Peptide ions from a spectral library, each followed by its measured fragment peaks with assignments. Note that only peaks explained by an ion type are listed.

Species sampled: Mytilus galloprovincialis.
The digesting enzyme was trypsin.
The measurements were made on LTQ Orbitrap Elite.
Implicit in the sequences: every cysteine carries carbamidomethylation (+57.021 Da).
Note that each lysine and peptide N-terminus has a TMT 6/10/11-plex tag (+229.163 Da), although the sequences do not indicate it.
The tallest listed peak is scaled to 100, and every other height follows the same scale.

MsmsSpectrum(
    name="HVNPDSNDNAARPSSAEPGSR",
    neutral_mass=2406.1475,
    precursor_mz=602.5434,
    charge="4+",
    peakList=[(158.092,5,"y1-NH3"),(175.119,16,"y1"),(185.092,9,"int. PS"),(213.087,13,"int. PD"),(230.170,33,"intact tag"),(339.234,18,"a1"),(367.229,100,"b1"),(399.199,19,"y4-NH3"),(416.225,56,"y4"),(438.303,7,"a2"),(466.297,40,"b2"),(552.345,7,"a3"),(580.341,52,"b3"),(703.335,6,"y7"),(707.837,4,"y14^2"),(790.370,5,"y8"),(792.422,5,"b5"),(865.886,10,"y17^2"),(887.421,49,"y9"),(1026.495,7,"y10-NH3"),(1097.541,5,"y11-NH3"),(1168.568,4,"y12-NH3"),(1185.601,4,"y12"),(1299.644,15,"y13"),(1528.708,7,"y15"),(1615.741,24,"y16"),(1713.744,7,"y17-NH3")]
)
P(correct): 0.99

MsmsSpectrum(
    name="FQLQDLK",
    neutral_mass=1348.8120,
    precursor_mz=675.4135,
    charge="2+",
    peakList=[(120.081,9,"imm F"),(230.170,100,"intact tag"),(349.243,16,"a1"),(376.275,21,"y1"),(377.238,25,"b1"),(477.303,10,"a2"),(489.359,42,"y2"),(505.297,36,"b2"),(590.385,14,"a3"),(604.385,9,"y3"),(618.381,19,"b3"),(715.417,7,"y4-NH3"),(732.446,19,"y4"),(746.441,15,"b4"),(845.528,18,"y5"),(861.465,54,"b5"),(974.556,7,"b6")]
)
P(correct): 0.99

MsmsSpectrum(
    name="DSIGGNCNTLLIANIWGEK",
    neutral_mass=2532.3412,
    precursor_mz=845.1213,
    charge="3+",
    peakList=[(230.170,41,"intact tag"),(562.339,25,"y3"),(602.335,29,"b4"),(748.415,100,"y4"),(773.402,39,"b6"),(861.499,20,"y5"),(933.428,23,"b7"),(975.544,23,"y6"),(1047.467,39,"b8"),(1130.507,34,"b9-H2O"),(1261.591,37,"b10")]
)
P(correct): 0.99